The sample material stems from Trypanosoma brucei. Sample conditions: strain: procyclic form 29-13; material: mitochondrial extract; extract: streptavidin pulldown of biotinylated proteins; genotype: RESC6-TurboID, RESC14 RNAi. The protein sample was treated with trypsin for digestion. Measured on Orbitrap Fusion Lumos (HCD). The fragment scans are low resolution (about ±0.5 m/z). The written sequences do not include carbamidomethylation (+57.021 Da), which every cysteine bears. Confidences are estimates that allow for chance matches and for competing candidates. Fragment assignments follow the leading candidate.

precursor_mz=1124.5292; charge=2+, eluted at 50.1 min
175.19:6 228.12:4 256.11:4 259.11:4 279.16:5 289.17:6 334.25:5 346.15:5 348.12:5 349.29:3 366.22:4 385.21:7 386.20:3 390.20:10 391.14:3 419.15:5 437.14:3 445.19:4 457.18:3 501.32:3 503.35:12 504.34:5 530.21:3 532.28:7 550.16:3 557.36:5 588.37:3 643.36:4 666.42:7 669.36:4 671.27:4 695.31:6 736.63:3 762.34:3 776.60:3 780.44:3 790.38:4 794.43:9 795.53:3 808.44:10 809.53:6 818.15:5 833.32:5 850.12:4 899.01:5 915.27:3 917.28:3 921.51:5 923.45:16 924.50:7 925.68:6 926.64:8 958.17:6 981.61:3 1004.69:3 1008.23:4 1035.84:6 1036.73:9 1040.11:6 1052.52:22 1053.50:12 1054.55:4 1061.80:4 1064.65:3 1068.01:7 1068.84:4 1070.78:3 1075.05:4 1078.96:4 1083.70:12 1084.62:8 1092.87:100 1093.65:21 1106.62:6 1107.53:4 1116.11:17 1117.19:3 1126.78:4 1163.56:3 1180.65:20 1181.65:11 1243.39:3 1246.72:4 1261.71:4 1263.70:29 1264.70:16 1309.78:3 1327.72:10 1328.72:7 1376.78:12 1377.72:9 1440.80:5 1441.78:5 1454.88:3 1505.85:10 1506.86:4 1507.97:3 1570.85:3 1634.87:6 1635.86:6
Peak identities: 175.19 is y(1); 289.17 is y(2); 334.25 is b(3); 390.20 is y(3); 391.14 is y(3) isotope; 503.35 is y(4); 504.34 is y(4) isotope; 532.28 is b(5)-H2O; 666.42 is y(5); 780.44 is a(7); 790.38 is b(7)-H2O; 794.43 is y(6); 795.53 is y(6) isotope; 808.44 is b(7); 809.53 is b(7) isotope; 921.51 is b(8); 923.45 is y(7); 924.50 is y(7) isotope; 1052.52 is y(8); 1053.50 is y(8) isotope; 1068.01 is y(17)++; 1163.56 is y(9)-NH3; 1180.65 is y(9); 1181.65 is y(9) isotope; 1327.72 is y(10); 1328.72 is y(10) isotope; 1440.80 is y(11); 1441.78 is y(11) isotope
Peptide candidates:
- IGYSEEEIM(ox)KEEQYLTNR | 0.99
Modifications: oxidation on M9 | Calculated mass: 2247.0365 Da | Error: +3.3 ppm | Bonds covered: 13 of 17